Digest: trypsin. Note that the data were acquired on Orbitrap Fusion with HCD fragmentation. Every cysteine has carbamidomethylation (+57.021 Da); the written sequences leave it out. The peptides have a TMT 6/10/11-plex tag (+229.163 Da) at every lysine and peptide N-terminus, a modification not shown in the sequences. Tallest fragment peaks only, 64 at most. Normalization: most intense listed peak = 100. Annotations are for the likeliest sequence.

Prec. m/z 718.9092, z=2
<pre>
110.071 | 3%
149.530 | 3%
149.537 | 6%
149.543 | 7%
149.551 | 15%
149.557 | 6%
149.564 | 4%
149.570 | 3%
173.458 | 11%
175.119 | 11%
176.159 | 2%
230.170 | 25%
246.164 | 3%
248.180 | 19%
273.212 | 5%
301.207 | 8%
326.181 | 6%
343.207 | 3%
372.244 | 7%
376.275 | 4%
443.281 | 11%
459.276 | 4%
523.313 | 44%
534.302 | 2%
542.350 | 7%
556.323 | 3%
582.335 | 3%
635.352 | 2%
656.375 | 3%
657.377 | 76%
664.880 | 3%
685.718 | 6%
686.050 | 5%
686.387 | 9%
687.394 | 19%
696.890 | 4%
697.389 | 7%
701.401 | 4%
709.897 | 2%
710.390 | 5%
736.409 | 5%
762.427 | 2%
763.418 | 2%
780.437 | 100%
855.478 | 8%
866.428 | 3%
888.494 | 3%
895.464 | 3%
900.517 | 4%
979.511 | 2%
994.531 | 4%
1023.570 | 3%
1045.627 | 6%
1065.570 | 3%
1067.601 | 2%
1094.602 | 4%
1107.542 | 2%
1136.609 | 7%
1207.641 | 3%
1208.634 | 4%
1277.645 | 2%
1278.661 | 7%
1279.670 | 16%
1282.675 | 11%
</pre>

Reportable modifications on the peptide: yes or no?
No, none.

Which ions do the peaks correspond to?
175.12 (y1+); 230.17 (whole tag); 273.21 (a1+); 301.21 (b1+); 326.18 (y3-NH3+); 343.21 (y3+); 372.24 (b2+); 443.28 (b3+); 542.35 (b4+); 582.34 (y6+); 657.38 (b5+); 709.90 (p-H2O++); 710.39 (p-NH3++); 762.43 (y8-H2O+); 780.44 (y8+); 855.48 (b7+); 895.46 (y9+); 994.53 (y10+); 1023.57 (b9+); 1065.57 (y11+); 1094.60 (b10+); 1136.61 (y12+)

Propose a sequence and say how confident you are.
AAAVDPTPAAPAR
Confidence: firm, 99%

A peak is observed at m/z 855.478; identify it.
The peak at m/z 855.478 is the ion b7+, which here means the first 7 residues (AAAVDPT), charge 1+.

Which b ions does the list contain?
b1, b2, b3, b4, b5, b7, b9 and b10.

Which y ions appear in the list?
y1, y3, y6, y8, y9, y10, y11 and y12.